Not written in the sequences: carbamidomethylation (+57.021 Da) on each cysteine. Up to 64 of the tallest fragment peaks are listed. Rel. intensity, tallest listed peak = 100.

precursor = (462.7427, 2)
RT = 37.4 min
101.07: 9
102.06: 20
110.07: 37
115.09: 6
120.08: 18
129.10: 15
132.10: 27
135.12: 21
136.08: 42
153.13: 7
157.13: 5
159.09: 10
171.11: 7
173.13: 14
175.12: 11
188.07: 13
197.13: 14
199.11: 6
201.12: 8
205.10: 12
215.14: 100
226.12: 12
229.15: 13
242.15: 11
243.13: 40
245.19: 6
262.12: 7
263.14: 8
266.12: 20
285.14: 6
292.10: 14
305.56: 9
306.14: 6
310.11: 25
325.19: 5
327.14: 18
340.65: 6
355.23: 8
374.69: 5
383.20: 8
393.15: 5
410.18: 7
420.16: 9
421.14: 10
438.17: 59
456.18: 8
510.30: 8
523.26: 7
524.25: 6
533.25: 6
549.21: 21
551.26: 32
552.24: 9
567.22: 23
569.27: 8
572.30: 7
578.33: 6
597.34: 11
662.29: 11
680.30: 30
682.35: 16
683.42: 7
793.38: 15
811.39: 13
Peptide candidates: {"LEGDHQLI": "50%", "LEGDHQLL": "50%"}
Neutral mass: 923.471 Da
Fragment ions, assuming the first: 101.07: Imm-Q, 102.06: Imm-E, 110.07: Imm-H, 132.10: y1, 215.14: a2, 243.13: b2, 245.19: y2, 310.11: int(GDH), 340.65: b6(2+), 355.23: y3-H2O, 438.17: int(GDHQ), 510.30: y4, 524.25: a5, 552.24: b5, 662.29: b6-H2O, 680.30: b6, 682.35: y6, 793.38: b7, 811.39: y7

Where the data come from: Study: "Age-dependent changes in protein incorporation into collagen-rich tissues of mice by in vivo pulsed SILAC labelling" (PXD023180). Sample organism: Mus musculus. Sample details: treatment: pulsed SILAC heavy lysine diet. enzyme=trypsin. Acquired with HCD fragmentation.